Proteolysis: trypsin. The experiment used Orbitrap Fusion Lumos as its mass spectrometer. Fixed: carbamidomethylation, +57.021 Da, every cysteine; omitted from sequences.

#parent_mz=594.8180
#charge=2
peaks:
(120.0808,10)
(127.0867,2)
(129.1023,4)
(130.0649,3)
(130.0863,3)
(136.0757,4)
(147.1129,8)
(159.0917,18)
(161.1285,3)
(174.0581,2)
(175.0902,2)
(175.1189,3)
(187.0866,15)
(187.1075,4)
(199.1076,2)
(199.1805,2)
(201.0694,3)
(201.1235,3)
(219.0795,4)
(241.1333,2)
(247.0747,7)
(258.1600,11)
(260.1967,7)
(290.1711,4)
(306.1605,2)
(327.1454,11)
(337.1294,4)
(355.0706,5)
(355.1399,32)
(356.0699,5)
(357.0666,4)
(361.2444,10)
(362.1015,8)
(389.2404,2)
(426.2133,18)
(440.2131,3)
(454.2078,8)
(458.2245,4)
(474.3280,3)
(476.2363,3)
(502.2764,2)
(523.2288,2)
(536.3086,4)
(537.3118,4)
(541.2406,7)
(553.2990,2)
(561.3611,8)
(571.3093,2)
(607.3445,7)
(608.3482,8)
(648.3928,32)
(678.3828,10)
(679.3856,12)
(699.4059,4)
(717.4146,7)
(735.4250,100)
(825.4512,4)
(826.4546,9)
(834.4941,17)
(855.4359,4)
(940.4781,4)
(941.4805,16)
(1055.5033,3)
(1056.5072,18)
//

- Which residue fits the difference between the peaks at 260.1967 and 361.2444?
  gap=101.0477; residue=threonine (T); residue mass=101.0477

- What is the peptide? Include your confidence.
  {"[Gln->pyro-Glu]-QGWVSSSLTLK": "99%"}

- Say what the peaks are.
  y(7) 735.4250
b(3) 355.1399
y(6) 648.3928
a(4) 426.2133
immonium W 159.0917
y(8) 834.4941
a(3) 327.1454
y(3) 361.2444
y(1) 147.1129
b(4) 454.2078
y(5) 561.3611
y(7)-H2O 717.4146
b(5) 541.2406
y(2) 260.1967
int(VS) 187.1075
y(1)-H2O 129.1023
b(3)-H2O 337.1294
y(1)-NH3 130.0863
int(SL) 201.1235
y(4) 474.3280
b(5)-H2O 523.2288
y(9)-NH3^2+ 502.2764

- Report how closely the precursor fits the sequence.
  Error +2.4 ppm vs. calculated m/z 594.8166.

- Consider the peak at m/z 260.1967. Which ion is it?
  At m/z 260.1967 the ion is y(2), which denotes the last 2 residues (LK), charge 1+.

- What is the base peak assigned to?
  What appears at m/z 735.4250 is y(7), namely the last 7 residues (SSSLTLK), charge 1+.